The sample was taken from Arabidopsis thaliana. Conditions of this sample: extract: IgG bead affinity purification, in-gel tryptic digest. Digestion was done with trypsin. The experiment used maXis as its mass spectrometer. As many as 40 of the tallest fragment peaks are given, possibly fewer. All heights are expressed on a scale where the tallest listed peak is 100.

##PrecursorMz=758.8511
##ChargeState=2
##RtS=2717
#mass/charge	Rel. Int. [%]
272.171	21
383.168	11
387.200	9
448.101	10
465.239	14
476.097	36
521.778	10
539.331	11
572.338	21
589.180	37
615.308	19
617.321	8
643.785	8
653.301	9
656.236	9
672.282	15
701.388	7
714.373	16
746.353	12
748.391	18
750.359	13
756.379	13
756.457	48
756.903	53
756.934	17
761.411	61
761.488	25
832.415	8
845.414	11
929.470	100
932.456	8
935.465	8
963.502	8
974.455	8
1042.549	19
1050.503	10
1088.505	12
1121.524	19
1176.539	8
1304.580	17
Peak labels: {"y2 +PR": 272.171, "y3 +D": 387.200, "y5 +DI": 615.308, "y6 +V": 714.373, "y7 +M": 845.414, "y8 +E": 974.455, "y9 +N": 1088.505, "y11 +ES": 1304.580, "b6": 672.282, "y11-H2O 2+": 643.785}
Sequence: (ac)-AVESNEMVDIDPR, favoured, 80%
Precursor neutral mass: 1515.688 Da